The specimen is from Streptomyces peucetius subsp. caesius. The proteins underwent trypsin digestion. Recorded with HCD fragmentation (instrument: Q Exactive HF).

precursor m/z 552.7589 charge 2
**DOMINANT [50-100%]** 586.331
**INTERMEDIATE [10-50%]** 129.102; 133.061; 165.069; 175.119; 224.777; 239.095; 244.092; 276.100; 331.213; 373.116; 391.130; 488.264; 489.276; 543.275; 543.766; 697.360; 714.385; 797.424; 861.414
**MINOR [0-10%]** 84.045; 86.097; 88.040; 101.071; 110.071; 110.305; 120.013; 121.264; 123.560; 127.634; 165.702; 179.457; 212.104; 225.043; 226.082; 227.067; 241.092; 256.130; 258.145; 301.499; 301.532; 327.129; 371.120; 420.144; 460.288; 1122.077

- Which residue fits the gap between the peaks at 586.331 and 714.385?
  It works out to 128.054, which fits glutamine (Q) (residue mass 128.059).

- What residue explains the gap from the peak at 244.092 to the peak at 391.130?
  The gap is 147.038, which matches methionine (M) with oxidation, residue mass 147.035.

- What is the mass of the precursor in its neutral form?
  The calculation (m/z − 1.00728) × 2 returns 1103.503 Da.

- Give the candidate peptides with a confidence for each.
  1. DQM(ox)QPGTGVR (confidence 99%)

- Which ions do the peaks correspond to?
  175.119,y1 +R
331.213,y3 +GV
489.276,y5 +GT
586.331,y6 +P
714.385,y7 +Q
861.414,y8 +M(ox)
244.092,b2 +DQ
391.130,b3 +M(ox)
697.360,y7-NH3
797.424,y8-CH4SO
226.082,b2-H2O
227.067,b2-NH3
327.129,b3-CH4SO
373.116,b3-H2O
88.040,a1
256.130,int. PGT
258.145,int. TGV
276.100,int. QM(ox)
84.045,Q-NH3 immonium
101.071,Q immonium

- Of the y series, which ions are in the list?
  y1, y3, y5, y6, y7 and y8.